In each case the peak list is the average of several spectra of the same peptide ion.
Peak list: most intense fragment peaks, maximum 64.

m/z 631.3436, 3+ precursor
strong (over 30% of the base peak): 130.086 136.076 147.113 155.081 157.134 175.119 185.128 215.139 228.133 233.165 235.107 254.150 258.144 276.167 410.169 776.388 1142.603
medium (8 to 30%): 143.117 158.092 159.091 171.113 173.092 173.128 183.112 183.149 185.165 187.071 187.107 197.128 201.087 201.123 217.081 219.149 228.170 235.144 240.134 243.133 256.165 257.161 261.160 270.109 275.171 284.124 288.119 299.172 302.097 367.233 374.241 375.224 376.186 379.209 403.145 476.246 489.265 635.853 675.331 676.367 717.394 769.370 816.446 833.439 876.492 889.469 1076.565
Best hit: IFDFVKPGVITGD(+14.02)DVQK
Posterior probability: 0.85
Other contenders: IFDFVKPGVITGDD(+14.02)VQK, probability 0.10
The doubt is over which residue is modified.
Mods: methylation on D13; Explained intensity: 41%; Taxon: Escherichia coli; Residues whose order the peaks leave open: I1-F2, F4-V5, P7-V9, G12-D13
Fragment ions, taking the likeliest candidate:
* 130.09 = y1-NH3
* 147.11 = y1
* 233.17 = a2
* 254.15 = int PGV
* 257.16 = y2-H2O
* 258.14 = y2-NH3
* 261.16 = b2
* 270.11 = int TGD(+14.02)-H2O
* 275.17 = y2
* 288.12 = int TGD(+14.02)
* 302.10 = int GD(+14.02)D
* 367.23 = int PGVI
* 374.24 = y3
* 376.19 = b3
* 403.15 = int TGD(+14.02)D
* 410.17 = int FDF
* 489.27 = y4
* 635.85 = y12 2+
* 675.33 = y6
* 776.39 = y7
* 816.45 = y15 2+
* 889.47 = y8
* 1142.60 = y11

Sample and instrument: Organism of origin: Escherichia coli. Ion dissociation was performed by HCD.